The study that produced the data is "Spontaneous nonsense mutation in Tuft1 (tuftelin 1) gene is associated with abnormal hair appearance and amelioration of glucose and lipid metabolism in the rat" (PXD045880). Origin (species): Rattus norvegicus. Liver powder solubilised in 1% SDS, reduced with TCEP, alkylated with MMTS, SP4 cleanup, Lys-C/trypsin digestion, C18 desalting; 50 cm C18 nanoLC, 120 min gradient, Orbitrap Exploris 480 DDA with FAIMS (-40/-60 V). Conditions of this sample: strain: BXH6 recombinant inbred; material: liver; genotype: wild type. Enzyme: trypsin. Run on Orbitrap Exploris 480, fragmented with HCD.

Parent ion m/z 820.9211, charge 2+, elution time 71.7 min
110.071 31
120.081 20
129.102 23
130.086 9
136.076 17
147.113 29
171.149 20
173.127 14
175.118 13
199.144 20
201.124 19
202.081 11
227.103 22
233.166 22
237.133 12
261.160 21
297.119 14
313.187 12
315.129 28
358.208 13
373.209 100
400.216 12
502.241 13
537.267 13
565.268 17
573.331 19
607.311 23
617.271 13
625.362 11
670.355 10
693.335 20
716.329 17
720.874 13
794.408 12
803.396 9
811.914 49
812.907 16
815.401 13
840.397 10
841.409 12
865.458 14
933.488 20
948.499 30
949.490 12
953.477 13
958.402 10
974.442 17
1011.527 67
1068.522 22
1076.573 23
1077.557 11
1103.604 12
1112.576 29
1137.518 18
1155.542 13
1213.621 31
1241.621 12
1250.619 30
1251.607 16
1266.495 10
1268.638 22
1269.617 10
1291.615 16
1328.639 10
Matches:
#1 EANIHQFIDSLPEK | 0.99
Elemental formula: C73H113N19O24; Precursor mass error: +4.3 ppm; Bond coverage: 11 of 13; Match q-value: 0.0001; Measured neutral mass: 1639.828 Da
Fragment ions:
* 147.113 = y_1 +K
* 373.209 = y_3 +PE
* 573.331 = y_5 +SL
* 948.499 = y_8 +FID
* 1076.573 = y_9 +Q
* 1213.621 = y_10 +H
* 607.311 = y_10++
* 720.874 = y_12++ +NI
* 315.129 = b_3 +EAN
* 565.268 = b_5 +IH
* 693.335 = b_6 +Q
* 840.397 = b_7 +F
* 953.477 = b_8 +I
* 1068.522 = b_9 +D
* 1155.542 = b_10 +S
* 1268.638 = b_11 +L
* 129.102 = y_1-H2O
* 130.086 = y_1-NH3
* 297.119 = b_3-H2O
* 1137.518 = b_10-H2O
* 1250.619 = b_11-H2O
* 1251.607 = b_11-NH3
* 811.914 = precursor-H2O++
* 173.127 = internal SL-CO
* 201.124 = internal SL
* 227.103 = internal PE
* 233.166 = internal FI-CO
* 261.160 = internal FI
* 110.071 = imm(H)
* 120.081 = imm(F)